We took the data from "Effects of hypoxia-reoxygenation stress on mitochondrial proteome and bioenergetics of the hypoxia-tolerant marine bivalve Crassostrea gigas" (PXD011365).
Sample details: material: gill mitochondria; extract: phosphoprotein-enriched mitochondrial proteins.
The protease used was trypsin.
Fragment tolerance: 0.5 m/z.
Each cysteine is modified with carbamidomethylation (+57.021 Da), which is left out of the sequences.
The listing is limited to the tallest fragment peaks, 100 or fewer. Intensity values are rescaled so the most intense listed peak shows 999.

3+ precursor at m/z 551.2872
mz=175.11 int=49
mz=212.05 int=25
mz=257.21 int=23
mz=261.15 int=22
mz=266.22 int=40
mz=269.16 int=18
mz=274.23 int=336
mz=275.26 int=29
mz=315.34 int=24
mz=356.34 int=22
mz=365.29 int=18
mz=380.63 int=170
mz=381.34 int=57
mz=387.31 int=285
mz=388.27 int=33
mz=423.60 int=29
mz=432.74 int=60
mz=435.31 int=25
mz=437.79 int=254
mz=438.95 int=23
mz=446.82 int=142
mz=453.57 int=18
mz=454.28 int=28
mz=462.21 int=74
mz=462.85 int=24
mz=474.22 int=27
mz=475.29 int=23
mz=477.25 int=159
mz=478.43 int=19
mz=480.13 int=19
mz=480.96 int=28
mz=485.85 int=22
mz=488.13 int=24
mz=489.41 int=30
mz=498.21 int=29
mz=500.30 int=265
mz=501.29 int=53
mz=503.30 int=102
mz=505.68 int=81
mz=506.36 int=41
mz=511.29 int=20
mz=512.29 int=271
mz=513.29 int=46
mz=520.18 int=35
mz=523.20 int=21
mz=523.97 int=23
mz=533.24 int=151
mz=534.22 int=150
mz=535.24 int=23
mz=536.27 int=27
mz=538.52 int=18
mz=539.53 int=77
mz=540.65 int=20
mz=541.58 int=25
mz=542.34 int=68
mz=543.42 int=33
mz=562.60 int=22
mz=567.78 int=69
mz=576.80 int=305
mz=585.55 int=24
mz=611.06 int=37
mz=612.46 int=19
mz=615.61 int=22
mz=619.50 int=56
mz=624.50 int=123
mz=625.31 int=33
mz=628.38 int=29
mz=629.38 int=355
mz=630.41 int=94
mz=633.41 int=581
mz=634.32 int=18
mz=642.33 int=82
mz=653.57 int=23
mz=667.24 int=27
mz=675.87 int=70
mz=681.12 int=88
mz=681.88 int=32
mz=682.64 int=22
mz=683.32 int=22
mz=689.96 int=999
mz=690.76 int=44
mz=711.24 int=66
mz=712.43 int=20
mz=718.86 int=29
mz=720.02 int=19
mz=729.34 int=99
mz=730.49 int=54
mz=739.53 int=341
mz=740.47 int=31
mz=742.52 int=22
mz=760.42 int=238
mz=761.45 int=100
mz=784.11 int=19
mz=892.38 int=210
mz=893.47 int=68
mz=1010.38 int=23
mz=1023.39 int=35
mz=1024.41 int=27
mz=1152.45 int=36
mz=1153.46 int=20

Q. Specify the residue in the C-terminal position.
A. The residue is arginine (R).

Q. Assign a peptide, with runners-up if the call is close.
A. {"RNELESYMELLVR": "very high"}

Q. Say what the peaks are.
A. [(175.11, "y1"), (274.23, "y2"), (387.31, "y3"), (500.30, "y4"), (629.38, "y5"), (760.42, "y6"), (380.63, "y6^2+"), (462.21, "y7^2+"), (505.68, "y8^2+"), (642.33, "b5"), (729.34, "b6"), (892.38, "b7"), (446.82, "b7^2+"), (1023.39, "b8"), (512.29, "b8^2+"), (1152.45, "b9"), (576.80, "b9^2+"), (633.41, "b10^2+"), (689.96, "b11^2+"), (739.53, "b12^2+"), (437.79, "b7-18^2+"), (503.30, "b8-18^2+"), (624.50, "b10-18^2+"), (681.12, "b11-18^2+ or b11-17^2+"), (388.27, "y3 13C"), (501.29, "y4 13C"), (630.41, "y5 13C"), (730.49, "b6 13C"), (761.45, "y6 13C"), (893.47, "b7 13C"), (1024.41, "b8 13C"), (1153.46, "b9 13C")]

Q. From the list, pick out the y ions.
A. y1, y2, y3, y4, y5, y6, y7 and y8.

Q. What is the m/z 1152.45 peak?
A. m/z 1152.45, ion b9, the first 9 residues (RNELESYME), charge 1+.

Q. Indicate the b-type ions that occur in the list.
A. b5, b6, b7, b8, b9, b10, b11 and b12.